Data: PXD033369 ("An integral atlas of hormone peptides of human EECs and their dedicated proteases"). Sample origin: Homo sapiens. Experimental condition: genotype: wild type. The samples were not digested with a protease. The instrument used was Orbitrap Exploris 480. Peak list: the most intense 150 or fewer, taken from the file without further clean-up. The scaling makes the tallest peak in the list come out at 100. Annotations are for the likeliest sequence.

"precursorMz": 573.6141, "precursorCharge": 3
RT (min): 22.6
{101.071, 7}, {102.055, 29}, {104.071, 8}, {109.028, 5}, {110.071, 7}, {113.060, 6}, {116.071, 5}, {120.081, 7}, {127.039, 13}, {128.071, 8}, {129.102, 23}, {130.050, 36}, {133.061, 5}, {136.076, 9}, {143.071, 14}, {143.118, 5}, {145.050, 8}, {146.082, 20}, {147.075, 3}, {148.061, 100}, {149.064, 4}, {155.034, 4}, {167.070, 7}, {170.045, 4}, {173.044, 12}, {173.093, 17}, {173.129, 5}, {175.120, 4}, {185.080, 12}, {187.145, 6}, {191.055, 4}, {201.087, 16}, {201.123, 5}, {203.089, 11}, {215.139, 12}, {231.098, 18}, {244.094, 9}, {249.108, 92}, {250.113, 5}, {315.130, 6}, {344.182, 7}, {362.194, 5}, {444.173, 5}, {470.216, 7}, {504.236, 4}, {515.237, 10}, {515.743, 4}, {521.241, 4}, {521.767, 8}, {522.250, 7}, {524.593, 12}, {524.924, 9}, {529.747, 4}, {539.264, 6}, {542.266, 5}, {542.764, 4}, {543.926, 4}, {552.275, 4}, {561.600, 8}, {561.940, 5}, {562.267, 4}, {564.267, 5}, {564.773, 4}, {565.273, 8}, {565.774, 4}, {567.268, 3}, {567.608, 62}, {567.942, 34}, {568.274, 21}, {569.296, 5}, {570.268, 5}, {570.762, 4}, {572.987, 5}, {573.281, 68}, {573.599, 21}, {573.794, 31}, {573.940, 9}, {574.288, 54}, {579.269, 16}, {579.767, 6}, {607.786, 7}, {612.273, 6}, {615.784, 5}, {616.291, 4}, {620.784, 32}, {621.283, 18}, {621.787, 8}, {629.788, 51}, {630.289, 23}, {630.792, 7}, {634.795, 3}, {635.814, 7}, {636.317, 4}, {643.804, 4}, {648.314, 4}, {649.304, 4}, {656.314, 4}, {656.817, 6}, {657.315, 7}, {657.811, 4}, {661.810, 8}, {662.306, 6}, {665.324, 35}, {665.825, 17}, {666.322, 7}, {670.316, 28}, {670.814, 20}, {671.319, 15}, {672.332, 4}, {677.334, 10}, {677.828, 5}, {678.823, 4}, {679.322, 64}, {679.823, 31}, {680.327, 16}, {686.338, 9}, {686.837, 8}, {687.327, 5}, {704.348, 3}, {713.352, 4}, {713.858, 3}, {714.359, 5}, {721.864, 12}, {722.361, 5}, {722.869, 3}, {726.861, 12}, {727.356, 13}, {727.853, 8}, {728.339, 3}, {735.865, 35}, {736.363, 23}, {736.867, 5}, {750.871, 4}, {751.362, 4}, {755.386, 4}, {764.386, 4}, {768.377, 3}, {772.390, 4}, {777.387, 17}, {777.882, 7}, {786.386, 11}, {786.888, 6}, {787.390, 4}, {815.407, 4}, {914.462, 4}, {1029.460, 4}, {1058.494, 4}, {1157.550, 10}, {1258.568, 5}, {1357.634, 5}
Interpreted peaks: 148.061: y1 +E | 249.108: y2 +T | 362.194: y3 +L | 201.087: b2 +AE | 315.130: b3 +N | 444.173: b4 +E | 1029.460: b9 | 515.237: b9^2 | 579.269: b10^2 +Q | 1258.568: b11 +T | 629.788: b11^2 | 1357.634: b12 +V | 679.322: b12^2 | 735.865: b13^2 +L | 786.386: b14^2 +T | 130.050: y1-H2O | 231.098: y2-H2O | 344.182: y3-H2O | 565.273: y10-H2O^2 | 750.871: y13-H2O^2 | 751.362: y13-NH3^2 | 620.784: b11-H2O^2 | 670.316: b12-H2O^2 | 726.861: b13-H2O^2 | 727.356: b13-NH3^2 | 777.387: b14-H2O^2 | 173.093: a2 | 567.608: precursor-H2O^3 | 173.129: TV-CO internal | 187.145: LT-CO internal | 201.123: TV internal | 215.139: LT internal | 244.094: EN internal | 101.071: imm Q | 102.055: imm E | 149.064: y1+i | 250.113: y2+i | 515.743: b9^2+i | 565.774: y10-H2O^2+i | 567.942: precursor-H2O^3+i | 568.274: precursor-H2O^3+2i | 579.767: b10^2+i | 621.283: b11-H2O^2+i | 621.787: b11-H2O^2+2i | 630.289: b11^2+i | 630.792: b11^2+2i | 670.814: b12-H2O^2+i | 671.319: b12-H2O^2+2i | 679.823: b12^2+i | 680.327: b12^2+2i | 727.853: b13-NH3^2+i | 736.363: b13^2+i | 736.867: b13^2+2i | 777.882: b14-H2O^2+i | 786.888: b14^2+i | 787.390: b14^2+2i
Match: AENEKDRADQTVLTE
Assignment confidence: 99%
Mods: none | Backbone bonds with an ion: 9 of 14 | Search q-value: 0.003 | Protein match: Secretogranin-1 (CHGB, P05060) | Protein positions: 636-650 | Precursor neutral mass: 1717.820 Da | Residues the ladder does not order: A1-E2, K5-D9